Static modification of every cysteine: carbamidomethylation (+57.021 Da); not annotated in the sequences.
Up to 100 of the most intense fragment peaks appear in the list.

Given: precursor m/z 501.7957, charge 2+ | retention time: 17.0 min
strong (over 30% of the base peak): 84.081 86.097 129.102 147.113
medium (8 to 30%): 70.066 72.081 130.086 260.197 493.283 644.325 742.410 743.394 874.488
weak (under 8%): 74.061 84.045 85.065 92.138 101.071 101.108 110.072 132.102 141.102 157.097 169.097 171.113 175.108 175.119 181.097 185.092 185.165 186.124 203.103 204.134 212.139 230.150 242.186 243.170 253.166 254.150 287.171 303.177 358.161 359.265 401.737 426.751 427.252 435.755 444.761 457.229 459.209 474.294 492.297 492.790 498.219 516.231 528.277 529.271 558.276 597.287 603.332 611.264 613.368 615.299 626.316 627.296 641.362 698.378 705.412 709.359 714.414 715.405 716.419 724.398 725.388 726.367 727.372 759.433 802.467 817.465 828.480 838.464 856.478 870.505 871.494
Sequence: KGTLEDVIK
How sure: firm
Close rivals: none
PTMs: none | Chemical formula: C44H79N11O15 | Matched intensity: 76% | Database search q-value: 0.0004 | From protein: Malic protein NAD-binding protein (Cthe_0344, A3DCA3) | Position in protein: 244-252 | Species: Acetivibrio thermocellus | Neutral mass: 1001.577 Da | Order taken from the database: none
Assignments: 129.10: y1-H2O, 84.08: immonium K-NH3, 86.10: immonium L/I, 147.11: y1, 130.09: y1-NH3, 260.20: y2, 874.49: y8, 743.39: b7, 644.33: b6, 72.08: immonium V, 493.28: prec-NH3²⁺, 492.79: prec-H2O²⁺, 856.48: b8, 359.27: y3, 101.11: a1, 186.12: b2, 817.47: y7, 725.39: b7-H2O, 74.06: immonium T, 716.42: y6, 627.30: b6-NH3, 169.10: b2-NH3, 84.05: immonium E-H2O, 603.33: y5, 474.29: y4, 626.32: b6-H2O, 358.16: int LED, 459.21: int TLED, 726.37: b7-NH3, 838.46: b8-H2O, 828.48: a8, 287.17: b3, 243.17: y2-NH3, 242.19: y2-H2O, 457.23: int LEDV

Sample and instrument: Sample details: organism: SEM1b microbial consortium (Ruminiclostridium thermocellum, Coprothermobacter proteolyticus, Methanothermobacter thermautotrophicus and others); material: cells from culture; medium: spruce cellulose medium; time: 38 h. The digestion used trypsin. MS2 spectra: HCD, acquired on Q Exactive.